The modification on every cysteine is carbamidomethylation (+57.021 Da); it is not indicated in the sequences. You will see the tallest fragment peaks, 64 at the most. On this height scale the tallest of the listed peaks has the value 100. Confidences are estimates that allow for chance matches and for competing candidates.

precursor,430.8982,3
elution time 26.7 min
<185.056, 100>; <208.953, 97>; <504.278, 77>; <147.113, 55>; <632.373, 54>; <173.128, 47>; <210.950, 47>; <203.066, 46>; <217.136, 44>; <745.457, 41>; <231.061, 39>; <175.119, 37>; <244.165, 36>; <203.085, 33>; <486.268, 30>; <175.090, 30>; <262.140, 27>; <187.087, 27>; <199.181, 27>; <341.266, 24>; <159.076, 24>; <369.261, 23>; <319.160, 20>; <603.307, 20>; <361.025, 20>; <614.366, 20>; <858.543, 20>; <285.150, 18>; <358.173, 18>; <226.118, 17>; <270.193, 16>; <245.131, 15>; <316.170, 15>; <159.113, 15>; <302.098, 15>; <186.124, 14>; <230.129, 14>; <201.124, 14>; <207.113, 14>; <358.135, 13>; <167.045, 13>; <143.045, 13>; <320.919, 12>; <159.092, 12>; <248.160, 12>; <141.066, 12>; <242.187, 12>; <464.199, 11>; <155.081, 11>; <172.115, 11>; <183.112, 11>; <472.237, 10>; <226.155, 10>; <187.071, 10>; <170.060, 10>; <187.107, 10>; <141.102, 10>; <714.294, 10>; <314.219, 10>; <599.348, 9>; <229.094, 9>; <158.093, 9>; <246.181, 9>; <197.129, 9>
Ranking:
#1 DDAMLLKGKGDK [0.90]
Elemental formula: C54H95N15O19S
Mass error: +6.1 ppm
Measured neutral mass: 1289.673 Da
Stretches of unproven order: G8-K9
Peak labels: {"y5": 504.278, "y1": 147.113, "y6": 632.373, "a2": 203.066, "y7": 745.457, "b2": 231.061, "y5-H2O": 486.268, "y2": 262.140, "y3": 319.160, "y6-H2O": 614.366, "y8": 858.543, "GKGD internal": 358.173, "AML internal": 316.170, "b3": 302.098, "KGK internal": 314.219}

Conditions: Species of origin: Equus caballus. Digestion was done with trypsin. MS2 fragmentation method: HCD.